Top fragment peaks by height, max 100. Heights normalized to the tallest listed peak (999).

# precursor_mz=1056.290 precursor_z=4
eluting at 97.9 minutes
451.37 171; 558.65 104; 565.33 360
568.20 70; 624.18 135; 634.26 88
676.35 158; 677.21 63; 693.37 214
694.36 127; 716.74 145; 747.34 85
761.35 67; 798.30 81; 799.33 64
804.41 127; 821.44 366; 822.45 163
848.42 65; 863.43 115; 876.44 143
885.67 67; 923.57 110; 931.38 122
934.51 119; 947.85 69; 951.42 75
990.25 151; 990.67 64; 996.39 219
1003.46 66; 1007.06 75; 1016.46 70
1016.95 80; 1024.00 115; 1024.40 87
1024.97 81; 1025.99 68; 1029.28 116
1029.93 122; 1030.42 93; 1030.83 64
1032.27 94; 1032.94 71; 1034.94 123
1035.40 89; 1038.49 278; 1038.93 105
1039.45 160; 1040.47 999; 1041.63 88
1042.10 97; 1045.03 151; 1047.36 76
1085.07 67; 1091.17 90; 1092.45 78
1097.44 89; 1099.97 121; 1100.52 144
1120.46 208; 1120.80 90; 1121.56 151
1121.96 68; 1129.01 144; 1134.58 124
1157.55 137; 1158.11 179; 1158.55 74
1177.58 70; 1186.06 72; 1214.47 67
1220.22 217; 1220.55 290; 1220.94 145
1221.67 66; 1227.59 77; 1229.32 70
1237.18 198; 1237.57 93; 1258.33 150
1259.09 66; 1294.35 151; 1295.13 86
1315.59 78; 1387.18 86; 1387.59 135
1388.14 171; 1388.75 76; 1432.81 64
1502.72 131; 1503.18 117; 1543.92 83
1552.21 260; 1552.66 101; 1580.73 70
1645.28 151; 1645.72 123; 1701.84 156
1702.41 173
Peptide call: [TMTpro]-EAELENSGLALYDGK[TMTpro]DGTDGETEVGEIQQNK[TMTpro]
Probability correct: 99%
Elemental formula: C161[13C]21H292N40[15N]6O67
Share of listed intensity explained: 34%
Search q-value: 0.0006
Species: Homo sapiens
Neutral mass: 4221.131 Da
Order not fixed by the main ion series: E1-E3, S7-G8, L9-L11, Y12-K15, T18-D19, G20-E23, G25-E26
Fragment ions: 821.44 [y4], 565.33 [y2], 1552.21 [b24^2], 693.37 [y3], 1120.46 [y7], 451.37 [y1], 822.45 [y4 iso1], 676.35 [y3-NH3], 1701.84 [b27^2], 1294.35 [b19^2], 1645.28 [b26^2], 1100.52 [b15^2], 876.44 [b5], 1157.55 [b16^2], 1502.72 [b23^2], 804.41 [y4-NH3], 694.36 [y3 iso1], 1134.58 [b8], 931.38 [y20^3], 934.51 [y5], 1091.17 [b15-H2O^2], 634.26 [b3], 1387.18 [b21^2 or y20-H2O^2], 747.34 [b4], 1227.59 [b18-H2O^2], 1186.06 [b17^2], 1003.46 [y16-H2O^2], 848.42 [a5], 990.67 [b6], 1432.81 [y10-NH3], 677.21 [y3-NH3 iso1]

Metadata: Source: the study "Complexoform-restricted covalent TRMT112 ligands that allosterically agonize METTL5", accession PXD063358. In terms of species, the sample is from Homo sapiens. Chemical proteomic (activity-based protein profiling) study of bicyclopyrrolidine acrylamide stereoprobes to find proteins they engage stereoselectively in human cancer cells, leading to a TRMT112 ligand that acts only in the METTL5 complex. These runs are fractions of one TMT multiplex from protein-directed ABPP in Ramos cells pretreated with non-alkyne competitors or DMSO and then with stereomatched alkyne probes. Sample details: strain: Ramos; material: cells; extract: streptavidin enrichment of probe-labelled proteins (protein-directed ABPP); method: TMT multiplex, MS3, Orbitrap; multiplexed conditions: DMSO or competitors FWG-1A, FWG-1B, FWG-2A, FWG-2B (50 µM, 3 h) followed by alkyne probes FWG-3A, FWG-3B, FWG-4A, FWG-4B (10 µM, 1 h); fraction: 04. For digestion, trypsin was used. These are CID spectra. Fragments were measured at unit resolution, so match them within 0.5 m/z.